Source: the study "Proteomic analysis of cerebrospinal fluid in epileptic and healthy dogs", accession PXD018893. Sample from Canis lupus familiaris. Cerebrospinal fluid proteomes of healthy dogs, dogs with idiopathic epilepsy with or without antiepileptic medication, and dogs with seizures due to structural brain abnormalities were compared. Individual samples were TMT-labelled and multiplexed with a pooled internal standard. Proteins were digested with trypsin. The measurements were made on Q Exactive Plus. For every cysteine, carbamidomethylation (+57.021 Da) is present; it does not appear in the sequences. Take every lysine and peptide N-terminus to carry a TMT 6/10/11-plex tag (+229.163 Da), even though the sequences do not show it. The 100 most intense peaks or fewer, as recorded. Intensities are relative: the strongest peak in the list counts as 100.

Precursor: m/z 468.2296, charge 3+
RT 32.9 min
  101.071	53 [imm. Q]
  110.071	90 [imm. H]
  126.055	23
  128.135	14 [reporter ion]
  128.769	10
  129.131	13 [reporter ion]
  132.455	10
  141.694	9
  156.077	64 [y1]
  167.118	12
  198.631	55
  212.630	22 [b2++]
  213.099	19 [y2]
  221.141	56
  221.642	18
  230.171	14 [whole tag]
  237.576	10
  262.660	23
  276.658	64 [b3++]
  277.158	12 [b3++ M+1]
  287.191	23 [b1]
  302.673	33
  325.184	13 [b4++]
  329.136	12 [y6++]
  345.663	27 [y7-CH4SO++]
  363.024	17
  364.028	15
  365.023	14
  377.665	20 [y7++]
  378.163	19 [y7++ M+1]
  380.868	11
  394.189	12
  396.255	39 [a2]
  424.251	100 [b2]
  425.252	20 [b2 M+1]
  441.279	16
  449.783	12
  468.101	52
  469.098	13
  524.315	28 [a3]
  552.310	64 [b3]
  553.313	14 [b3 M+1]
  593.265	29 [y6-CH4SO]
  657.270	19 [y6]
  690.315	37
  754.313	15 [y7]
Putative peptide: GHQPPPEM[+15.9949]AGH [85%]; alternatively GHQPPP[+15.9949]EMAGH [15%]
Localization is not certain.
Mods: oxidation on M8 | Formula: C57[13C]4H92N17[15N]O18S | Explained intensity: 64% | Source protein: Calsyntenin-3 (CLSTN3, A0A8I3S4W0) | Protein positions: 912-922 | Organism: Canis lupus | Termini: one end was not made by the enzyme | Order not shown by the fragments: P6-A9